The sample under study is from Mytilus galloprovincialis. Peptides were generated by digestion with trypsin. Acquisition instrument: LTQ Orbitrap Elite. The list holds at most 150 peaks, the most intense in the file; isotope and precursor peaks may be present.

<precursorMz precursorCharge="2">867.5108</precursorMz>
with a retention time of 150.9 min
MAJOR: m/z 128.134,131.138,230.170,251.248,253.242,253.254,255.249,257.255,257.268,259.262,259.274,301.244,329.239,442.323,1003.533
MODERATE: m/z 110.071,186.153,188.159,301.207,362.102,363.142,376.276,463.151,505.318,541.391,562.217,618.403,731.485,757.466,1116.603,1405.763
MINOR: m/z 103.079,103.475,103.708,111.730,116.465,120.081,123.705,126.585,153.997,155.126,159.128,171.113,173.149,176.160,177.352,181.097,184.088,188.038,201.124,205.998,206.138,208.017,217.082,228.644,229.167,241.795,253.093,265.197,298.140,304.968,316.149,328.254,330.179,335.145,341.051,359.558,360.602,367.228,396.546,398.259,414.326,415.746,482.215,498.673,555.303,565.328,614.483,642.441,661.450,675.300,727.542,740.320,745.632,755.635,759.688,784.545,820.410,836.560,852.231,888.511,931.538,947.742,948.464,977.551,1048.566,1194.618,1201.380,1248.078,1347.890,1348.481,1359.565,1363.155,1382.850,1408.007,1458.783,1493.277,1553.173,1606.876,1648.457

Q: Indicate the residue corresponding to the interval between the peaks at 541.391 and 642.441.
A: Measured gap 101.050 versus residue mass 101.048: a match to threonine (T).

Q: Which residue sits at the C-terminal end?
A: Residue: lysine (K).

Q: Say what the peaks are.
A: 376.28 = y1; 505.32 = y2; 618.40 = y3; 731.49 = y4; 977.55 = y6; 329.24 = b1; 442.32 = b2; 541.39 = b3; 642.44 = b4; 757.47 = b5; 888.51 = b6; 1003.53 = b7; 301.24 = a1; 414.33 = a2; 298.14 = internal VTD-H2O; 316.15 = internal VTD; 362.10 = internal DMD; 463.15 = internal TDMD; 230.17 = intact tag; 128.13 = reporter; 131.14 = reporter

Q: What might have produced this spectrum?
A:
1. [TMT6plex]-VIVTDMDIIEK[TMT6plex] [almost certain, 99%]

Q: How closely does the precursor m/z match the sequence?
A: The mass error is +1.1 ppm, as the calculated m/z is 867.5098.

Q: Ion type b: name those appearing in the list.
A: b1, b2, b3, b4, b5, b6 and b7.

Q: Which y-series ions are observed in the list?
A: y1, y2, y3, y4 and y6.

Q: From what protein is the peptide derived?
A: E1 ubiquitin-activating enzyme (MGAL_10B049942, A0A8B6GA17), residues 489 to 499.